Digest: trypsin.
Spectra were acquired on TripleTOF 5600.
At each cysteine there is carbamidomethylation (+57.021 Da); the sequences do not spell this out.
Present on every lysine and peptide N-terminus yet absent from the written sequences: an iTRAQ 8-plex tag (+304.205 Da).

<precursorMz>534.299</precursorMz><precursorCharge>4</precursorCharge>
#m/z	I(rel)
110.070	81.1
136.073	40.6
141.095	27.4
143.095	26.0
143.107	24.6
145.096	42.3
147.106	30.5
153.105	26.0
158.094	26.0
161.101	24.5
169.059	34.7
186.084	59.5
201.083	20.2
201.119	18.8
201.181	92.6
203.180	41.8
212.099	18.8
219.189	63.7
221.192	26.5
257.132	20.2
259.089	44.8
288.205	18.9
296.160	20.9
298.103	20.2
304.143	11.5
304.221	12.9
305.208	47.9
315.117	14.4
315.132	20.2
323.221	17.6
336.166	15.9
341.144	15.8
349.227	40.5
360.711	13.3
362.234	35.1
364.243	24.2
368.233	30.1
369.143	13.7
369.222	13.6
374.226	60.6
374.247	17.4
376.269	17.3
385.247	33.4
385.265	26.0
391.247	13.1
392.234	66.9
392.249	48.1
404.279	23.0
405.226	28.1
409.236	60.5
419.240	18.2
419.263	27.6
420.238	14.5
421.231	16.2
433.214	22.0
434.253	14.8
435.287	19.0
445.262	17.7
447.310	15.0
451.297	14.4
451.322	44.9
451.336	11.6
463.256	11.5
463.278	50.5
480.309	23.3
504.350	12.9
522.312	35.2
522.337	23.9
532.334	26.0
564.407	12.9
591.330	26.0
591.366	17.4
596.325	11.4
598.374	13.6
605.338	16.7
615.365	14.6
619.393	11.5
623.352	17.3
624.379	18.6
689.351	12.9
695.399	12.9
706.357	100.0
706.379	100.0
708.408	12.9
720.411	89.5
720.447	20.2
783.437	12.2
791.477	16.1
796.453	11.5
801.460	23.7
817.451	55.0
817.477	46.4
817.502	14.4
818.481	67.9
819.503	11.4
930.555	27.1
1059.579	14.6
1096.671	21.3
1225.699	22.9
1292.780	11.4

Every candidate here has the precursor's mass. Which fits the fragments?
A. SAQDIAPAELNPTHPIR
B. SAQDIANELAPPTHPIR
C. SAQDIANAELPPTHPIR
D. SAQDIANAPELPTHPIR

C
In terms of matched b and y ions, the counts are 9 for A, 11 for B, 13 for C and 10 for D.

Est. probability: 99%
Matched peaks:
mz,ion
288.205,y2
522.312,y4
623.352,y5
720.411,y6
360.711,y6++
817.477,y7
409.236,y7++
930.555,y8
1059.579,y9
392.249,b1
463.278,b2
591.330,b3
706.357,b4
158.094,y1-NH3
368.233,y3-NH3
706.379,y13-NH3++
689.351,b4-NH3
364.243,a1
435.287,a2
296.160,int PPT
336.166,int PTH
433.214,int PPTH
110.070,imm. H